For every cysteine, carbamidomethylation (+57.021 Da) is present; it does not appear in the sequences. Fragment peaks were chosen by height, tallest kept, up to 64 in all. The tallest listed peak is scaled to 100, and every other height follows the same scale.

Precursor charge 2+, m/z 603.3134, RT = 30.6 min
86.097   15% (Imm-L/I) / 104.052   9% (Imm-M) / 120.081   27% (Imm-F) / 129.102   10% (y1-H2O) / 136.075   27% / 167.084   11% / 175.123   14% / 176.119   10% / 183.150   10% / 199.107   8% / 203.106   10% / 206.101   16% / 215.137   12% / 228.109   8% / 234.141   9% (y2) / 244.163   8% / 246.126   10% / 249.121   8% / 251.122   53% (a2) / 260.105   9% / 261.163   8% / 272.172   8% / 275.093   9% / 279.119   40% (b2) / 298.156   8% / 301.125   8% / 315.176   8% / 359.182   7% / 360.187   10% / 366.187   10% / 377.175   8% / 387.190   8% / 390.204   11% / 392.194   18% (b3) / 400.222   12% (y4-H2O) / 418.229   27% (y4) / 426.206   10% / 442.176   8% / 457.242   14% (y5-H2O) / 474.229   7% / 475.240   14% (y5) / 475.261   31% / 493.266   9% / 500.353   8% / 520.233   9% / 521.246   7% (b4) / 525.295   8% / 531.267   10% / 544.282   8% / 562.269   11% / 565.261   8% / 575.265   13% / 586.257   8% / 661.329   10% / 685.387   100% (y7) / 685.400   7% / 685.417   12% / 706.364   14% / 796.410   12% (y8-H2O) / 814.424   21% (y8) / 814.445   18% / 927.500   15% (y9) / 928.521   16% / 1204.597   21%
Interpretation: MFIEPLGPSSK [high, 99%]
Calculated monoisotopic mass: 1204.6162 Da | Cleavages seen: 6 of 10 | Precursor neutral mass: 1204.612 Da | Residues the ladder does not order: M1-F2, P5-L6, P8-S9, S10-K11

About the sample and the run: Sample from Schistosoma haematobium. Sample details: run type: fraction series; strain: Egyptian strain; extract: OFFGEL fraction, trypsin digest; fraction: 10. Proteins were digested with trypsin. Acquisition was done on TripleTOF 5600.